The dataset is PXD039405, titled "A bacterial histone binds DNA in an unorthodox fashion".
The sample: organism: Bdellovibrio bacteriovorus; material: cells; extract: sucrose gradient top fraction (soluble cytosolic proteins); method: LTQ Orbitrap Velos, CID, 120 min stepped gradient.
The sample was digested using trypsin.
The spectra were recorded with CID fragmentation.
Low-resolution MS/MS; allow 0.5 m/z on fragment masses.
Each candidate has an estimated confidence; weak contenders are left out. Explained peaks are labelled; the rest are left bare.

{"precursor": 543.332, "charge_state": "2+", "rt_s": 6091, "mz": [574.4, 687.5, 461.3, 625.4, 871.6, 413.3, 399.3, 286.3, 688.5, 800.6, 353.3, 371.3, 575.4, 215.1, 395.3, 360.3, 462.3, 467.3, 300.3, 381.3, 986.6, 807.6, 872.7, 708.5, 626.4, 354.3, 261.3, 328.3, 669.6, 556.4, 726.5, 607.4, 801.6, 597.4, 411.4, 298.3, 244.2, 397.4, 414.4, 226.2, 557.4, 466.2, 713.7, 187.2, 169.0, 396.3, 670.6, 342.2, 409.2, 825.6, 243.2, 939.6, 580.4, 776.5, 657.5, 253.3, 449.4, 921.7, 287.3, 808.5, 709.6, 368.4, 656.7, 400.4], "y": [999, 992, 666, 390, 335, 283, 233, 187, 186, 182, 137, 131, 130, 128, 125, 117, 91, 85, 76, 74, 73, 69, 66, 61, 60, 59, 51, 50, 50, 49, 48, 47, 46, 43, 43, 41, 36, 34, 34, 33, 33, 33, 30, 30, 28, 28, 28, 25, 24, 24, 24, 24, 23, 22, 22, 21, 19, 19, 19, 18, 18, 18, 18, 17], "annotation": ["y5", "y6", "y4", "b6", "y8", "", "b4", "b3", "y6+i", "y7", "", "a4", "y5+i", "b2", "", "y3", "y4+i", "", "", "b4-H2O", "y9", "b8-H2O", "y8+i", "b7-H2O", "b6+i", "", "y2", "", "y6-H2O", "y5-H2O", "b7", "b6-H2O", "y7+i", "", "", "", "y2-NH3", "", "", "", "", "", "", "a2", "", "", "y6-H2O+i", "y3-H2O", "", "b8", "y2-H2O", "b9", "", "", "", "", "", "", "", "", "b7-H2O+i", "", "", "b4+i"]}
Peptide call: VDALLLTVNK
Reliability: firm, 99%
Mods: none
Molecular formula: C49H88N12O15
Calculated mass: 1084.6492 Da
Matched intensity: 80%
Backbone bonds with an ion: 9 of 9
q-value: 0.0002
From protein: Chemotaxis protein (B9G79_05090, A0A1Z3N6B9)
Position in protein: 397-406
Taxon: Bdellovibrio bacteriovorus
Precursor neutral mass: 1084.649 Da
Order not fixed by the main ion series: none